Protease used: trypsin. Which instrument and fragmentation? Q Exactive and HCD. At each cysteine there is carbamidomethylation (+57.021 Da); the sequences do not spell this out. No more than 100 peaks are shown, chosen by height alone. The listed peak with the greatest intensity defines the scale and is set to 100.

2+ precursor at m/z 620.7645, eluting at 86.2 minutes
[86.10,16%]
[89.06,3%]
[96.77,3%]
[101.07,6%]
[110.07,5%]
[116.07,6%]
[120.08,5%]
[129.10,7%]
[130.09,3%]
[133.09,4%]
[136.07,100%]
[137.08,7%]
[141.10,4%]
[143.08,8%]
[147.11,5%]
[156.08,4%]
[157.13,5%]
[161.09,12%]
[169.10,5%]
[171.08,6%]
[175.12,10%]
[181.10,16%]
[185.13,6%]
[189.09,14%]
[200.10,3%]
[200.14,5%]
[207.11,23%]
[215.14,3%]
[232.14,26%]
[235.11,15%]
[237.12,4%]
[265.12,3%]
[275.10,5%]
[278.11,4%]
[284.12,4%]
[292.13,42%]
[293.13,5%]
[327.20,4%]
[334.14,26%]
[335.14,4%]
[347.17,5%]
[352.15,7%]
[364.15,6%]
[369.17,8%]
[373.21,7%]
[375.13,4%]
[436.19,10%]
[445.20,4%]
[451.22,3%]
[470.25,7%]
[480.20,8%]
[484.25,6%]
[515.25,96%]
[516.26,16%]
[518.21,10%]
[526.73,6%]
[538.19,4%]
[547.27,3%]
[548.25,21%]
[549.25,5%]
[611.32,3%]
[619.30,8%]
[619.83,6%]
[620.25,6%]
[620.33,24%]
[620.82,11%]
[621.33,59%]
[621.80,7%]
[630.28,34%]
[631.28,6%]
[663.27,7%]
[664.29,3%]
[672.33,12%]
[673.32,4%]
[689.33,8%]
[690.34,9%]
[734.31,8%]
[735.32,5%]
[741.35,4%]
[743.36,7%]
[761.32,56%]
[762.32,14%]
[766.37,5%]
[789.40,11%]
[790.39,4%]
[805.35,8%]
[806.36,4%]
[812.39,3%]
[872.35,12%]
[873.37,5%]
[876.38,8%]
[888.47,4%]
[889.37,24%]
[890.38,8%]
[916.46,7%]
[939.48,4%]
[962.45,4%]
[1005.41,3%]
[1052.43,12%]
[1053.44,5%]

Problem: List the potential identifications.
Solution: STYQMDPAN[Deamidated]GR (99%)

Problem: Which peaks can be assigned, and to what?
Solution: imm Q 101.07 | imm Y 136.07 | imm Y 13C 137.08 | PA-28 internal 141.10 | a_2 161.09 | PA internal 169.10 | b_2-18 171.08 | y_1 175.12 | b_2 189.09 | y_2 232.14 | TY-28 internal 237.12 | TY internal 265.12 | DPA internal 284.12 | YQ internal 292.13 | YQ internal 13C 293.13 | b_3-18 334.14 | b_3-18 13C 335.14 | y_3 347.17 | b_3 352.15 | QMD internal 375.13 | y_8-18(2+) 436.19 | y_8(2+) 445.20 | b_4 480.20 | y_5 515.25 | y_5 13C 516.26 | y_9-17(2+) 518.21 | y_9(2+) 526.73 | YQMD internal 538.19 | y_6 630.28 | y_6 13C 631.28 | y_7 761.32 | y_7 13C 762.32 | y_8-17 872.35 | y_8 889.37 | y_8 13C 890.38 | y_9 1052.43 | y_9 13C 1053.44

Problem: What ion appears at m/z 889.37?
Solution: The peak at m/z 889.37 comes from y_8, that is, the last 8 residues (QMDPANGR), charge 1+.

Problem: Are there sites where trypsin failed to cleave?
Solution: Missed sites: 0.

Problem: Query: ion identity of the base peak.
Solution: The peak at m/z 136.07 belongs to imm Y, i.e. the immonium ion of tyrosine.

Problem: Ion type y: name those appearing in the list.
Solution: y1, y2, y3, y5, y6, y7, y8 and y9.